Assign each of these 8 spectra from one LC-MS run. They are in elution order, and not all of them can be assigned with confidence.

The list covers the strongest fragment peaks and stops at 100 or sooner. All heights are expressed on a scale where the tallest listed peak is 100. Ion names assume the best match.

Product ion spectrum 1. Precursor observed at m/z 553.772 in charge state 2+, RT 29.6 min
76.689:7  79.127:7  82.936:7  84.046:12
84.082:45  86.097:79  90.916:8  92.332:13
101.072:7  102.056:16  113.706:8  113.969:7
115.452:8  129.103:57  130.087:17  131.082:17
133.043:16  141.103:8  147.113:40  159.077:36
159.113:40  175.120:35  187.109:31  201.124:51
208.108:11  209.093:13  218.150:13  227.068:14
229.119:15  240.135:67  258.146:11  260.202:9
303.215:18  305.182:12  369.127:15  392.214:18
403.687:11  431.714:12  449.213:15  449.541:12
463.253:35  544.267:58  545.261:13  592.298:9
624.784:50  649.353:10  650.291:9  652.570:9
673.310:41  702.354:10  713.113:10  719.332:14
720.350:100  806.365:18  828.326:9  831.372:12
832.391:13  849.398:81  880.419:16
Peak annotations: y1 +K (147.11), y3 +TG (305.18), y4 +S (392.21), y5 +A (463.25), y6 +E (592.30), y8 +GA (720.35), y9 +E (849.40), b2 +AS (159.08), b3 +V (258.15), y1-H2O (129.10), y1-NH3 (130.09), y2-NH3 (187.11), b3-H2O (240.14), a2 (131.08), prec-NH3²⁺ (545.26), immonium E-H2O (84.05), immonium K-NH3 (84.08), immonium E (102.06)
First choice: ASVEGAEASTGK (0.99)
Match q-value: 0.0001 | From protein: Probable RNA-binding protein 19 (Rbm19, Q8R3C6) | Location: 692-703 | Residues whose order the peaks leave open: A1-S2, G5-A6, T10-G11

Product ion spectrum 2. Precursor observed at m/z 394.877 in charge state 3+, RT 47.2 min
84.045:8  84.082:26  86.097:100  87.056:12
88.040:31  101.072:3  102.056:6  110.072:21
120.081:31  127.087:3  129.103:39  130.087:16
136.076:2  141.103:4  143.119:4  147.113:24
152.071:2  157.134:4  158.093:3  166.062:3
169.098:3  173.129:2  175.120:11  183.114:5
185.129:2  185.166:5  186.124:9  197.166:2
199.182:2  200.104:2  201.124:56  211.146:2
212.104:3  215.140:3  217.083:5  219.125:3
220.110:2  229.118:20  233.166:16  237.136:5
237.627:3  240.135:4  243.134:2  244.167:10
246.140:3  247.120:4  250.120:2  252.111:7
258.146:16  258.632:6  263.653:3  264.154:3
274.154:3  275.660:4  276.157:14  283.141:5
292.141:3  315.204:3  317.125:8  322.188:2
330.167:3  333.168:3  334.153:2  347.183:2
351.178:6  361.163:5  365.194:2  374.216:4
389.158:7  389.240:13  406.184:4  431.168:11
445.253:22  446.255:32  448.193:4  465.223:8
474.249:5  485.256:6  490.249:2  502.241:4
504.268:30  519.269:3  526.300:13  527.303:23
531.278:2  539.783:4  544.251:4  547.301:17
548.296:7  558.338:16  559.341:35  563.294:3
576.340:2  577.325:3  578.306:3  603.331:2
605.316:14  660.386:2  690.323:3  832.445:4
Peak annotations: y1 +K (147.11), y2 +E (276.16), y3 +L (389.24), y4 +D (504.27), y5 +T (605.32), y7 +NI (832.45), y8²⁺ +H (485.26), b3 +NVH (351.18), b4 +N (465.22), b5 +I (578.31), y1-H2O (129.10), y1-NH3 (130.09), y2-H2O (258.15), b3-H2O (333.17), b3-NH3 (334.15), b4-NH3 (448.19), a1 (87.06), a2 (186.12), int. ITD (330.17), int. HNI (365.19), immonium E-H2O (84.05), immonium K-NH3 (84.08), immonium L/I (86.10), immonium D (88.04), immonium E (102.06), immonium H (110.07)
First choice: NVHNITDLEK (0.99)
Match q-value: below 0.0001 | From protein: Proliferation marker protein Ki-67 (Mki67, E9PVX6) | Location: 786-795 | Residues whose order the peaks leave open: N1-V2

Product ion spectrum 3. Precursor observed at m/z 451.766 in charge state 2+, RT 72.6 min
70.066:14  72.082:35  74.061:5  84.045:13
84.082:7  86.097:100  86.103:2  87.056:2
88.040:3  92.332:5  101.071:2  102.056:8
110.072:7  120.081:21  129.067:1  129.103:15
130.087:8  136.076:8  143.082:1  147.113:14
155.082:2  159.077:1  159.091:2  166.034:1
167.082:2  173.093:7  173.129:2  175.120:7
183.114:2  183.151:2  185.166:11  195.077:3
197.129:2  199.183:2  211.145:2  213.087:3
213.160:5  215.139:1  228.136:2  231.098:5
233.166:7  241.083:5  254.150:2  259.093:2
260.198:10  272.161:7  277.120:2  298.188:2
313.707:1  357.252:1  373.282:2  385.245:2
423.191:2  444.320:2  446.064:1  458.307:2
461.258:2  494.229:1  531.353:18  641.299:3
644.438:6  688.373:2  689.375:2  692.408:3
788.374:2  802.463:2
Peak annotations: y1 +K (147.11), y2 +L (260.20), y3 +I (373.28), y4 +A (444.32), y5 +S (531.35), y6 +L (644.44), b2 +EE (259.09), y1-H2O (129.10), y1-NH3 (130.09), b2-H2O (241.08), a1 (102.06), a2 (231.10), int. SA (159.08), int. LSA-H2O (254.15), int. LSA (272.16), int. LSAI (385.25), immonium E-H2O (84.05), immonium K-NH3 (84.08), immonium L/I (86.10)
First choice: EELSAILK (0.99)
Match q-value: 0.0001 | From protein: Chromodomain-helicase-DNA-binding protein 1 (Chd1, P40201) | Location: 961-968 | Residues whose order the peaks leave open: none

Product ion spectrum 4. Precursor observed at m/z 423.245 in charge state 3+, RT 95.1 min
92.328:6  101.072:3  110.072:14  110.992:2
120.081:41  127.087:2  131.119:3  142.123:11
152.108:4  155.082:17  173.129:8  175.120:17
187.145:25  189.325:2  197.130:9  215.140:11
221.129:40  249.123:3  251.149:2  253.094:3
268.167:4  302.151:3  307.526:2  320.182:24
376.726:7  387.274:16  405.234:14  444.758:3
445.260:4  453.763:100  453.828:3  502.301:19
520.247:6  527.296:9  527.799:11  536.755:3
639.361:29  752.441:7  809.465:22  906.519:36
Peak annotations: y1 +R (175.12), y3 +LV (387.27), y4 +D (502.30), y5 +H (639.36), y5²⁺ (320.18), y6 +L (752.44), y6²⁺ (376.73), y7 +G (809.47), y7²⁺ (405.23), y8 +P (906.52), y8²⁺ (453.76), y9²⁺ +F (527.30), b2 +IT (215.14), y8-H2O²⁺ (444.76), b2-H2O (197.13), a2 (187.15), int. PG-CO (127.09), int. PG (155.08), int. TF-CO (221.13), int. TF (249.12), int. LH (251.15), int. HD (253.09), int. PGL (268.17), int. FPG (302.15), immonium H (110.07), immonium F (120.08), y8-H2O²⁺ 13C (445.26), y9²⁺ 13C (527.80)
First choice: ITFPGLHDLVR (0.99)
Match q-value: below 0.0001 | From protein: Proto-oncogene tyrosine-protein kinase LCK (Lck, P06240) | Location: 197-207 | Residues whose order the peaks leave open: I1-T2, L9-V10

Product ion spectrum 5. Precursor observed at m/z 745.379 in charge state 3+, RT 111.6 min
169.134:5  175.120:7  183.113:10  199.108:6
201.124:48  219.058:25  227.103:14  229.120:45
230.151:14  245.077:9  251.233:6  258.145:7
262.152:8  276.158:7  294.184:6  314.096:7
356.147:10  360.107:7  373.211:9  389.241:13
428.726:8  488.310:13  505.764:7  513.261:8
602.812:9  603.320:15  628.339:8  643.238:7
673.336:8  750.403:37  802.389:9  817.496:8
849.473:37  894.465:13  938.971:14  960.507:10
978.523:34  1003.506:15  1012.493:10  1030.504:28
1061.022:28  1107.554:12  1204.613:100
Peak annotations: y2 +EK (276.16), y3 +L (389.24), y4 +V (488.31), y6 +FD (750.40), y7 +V (849.47), y8 +E (978.52), y9 +E (1107.55), y10 +P (1204.61), y10²⁺ (602.81), y16²⁺ (938.97), y17²⁺ +E (1003.51), y18²⁺ +D (1061.02), b2 +LD (229.12), b9 (1030.50), y2-H2O (258.15), y8-H2O (960.51), b9-H2O (1012.49), a2 (201.12), int. PE-CO (199.11), int. PE (227.10), int. TK (230.15), int. DE (245.08), int. PEE (356.15), int. DED (360.11)
First choice: LDEDSLTKQPEEVFDVLEK (0.99)
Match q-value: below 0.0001 | From protein: Serine/threonine-protein kinase 4 (Stk4, Q9JI11) | Location: 17-35 | Residues whose order the peaks leave open: D4-Q9, F14-D15, E18-K19

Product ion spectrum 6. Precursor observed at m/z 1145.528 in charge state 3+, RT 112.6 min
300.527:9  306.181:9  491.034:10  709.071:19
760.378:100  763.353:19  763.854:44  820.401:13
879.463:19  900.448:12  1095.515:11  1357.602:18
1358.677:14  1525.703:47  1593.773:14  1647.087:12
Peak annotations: y7 (820.40), y10 +SST (1095.52), y12 +FD (1357.60), y14 +PA (1525.70), y14²⁺ (763.35), b7 (879.46)
First choice: KEFVEVFPMQDSGADGTAPAFDSSTATMNLDR (0.60); something unlisted (0.40)

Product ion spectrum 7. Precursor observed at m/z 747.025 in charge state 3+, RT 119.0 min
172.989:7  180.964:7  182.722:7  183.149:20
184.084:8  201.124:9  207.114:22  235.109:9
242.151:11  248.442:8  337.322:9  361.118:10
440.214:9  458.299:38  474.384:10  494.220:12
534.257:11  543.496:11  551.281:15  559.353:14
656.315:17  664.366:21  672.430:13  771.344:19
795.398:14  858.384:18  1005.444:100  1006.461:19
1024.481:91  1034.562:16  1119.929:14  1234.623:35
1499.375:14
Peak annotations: y4 (551.28), y5 +I (664.37), y6 +M (795.40), y8 +ND (1024.48), y10 +PL (1234.62), b2 +FS (235.11), b8 (1005.44), y4-NH3 (534.26), y8-H2O (1006.46), b8-H2O²⁺ (494.22), b11-H2O²⁺ (656.32), a2 (207.11), int. IQ (242.15), int. NDM (361.12), int. DPLN (440.21)
First choice: FSDTRPWDPLNDMIQFEK (0.90)
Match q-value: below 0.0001 | From protein: Oxysterol-binding protein-related protein 8 (Osbpl8, B9EJ86) | Location: 745-762 | Residues whose order the peaks leave open: F1-S2, D3-D8, P9-L10, N11-D12, Q15-K18

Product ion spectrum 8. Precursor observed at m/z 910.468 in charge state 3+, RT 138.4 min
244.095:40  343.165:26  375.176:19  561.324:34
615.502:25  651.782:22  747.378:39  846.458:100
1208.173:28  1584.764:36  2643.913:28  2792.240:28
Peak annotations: y5 (561.32), y8 +VAD (846.46), b2 +EN (244.10), b3 +V (343.17), b14 (1584.76)
First choice: ENVIYLANHQSTVDWIVADMLAAR (0.90)
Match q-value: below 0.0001 | From protein: 1-acyl-sn-glycerol-3-phosphate acyltransferase epsilon (Agpat5, Q9D1E8) | Location: 85-108 | Residues whose order the peaks leave open: E1-N2, I4-D14, W15-I16, V17-D19, M20-R24

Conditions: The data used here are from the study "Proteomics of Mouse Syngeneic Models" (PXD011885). The biological source of the sample is Mus musculus. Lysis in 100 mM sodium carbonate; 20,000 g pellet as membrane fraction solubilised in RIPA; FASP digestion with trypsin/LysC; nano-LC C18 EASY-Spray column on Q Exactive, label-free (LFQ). Enzyme: trypsin. Acquisition details: instrument Q Exactive, fragmentation HCD.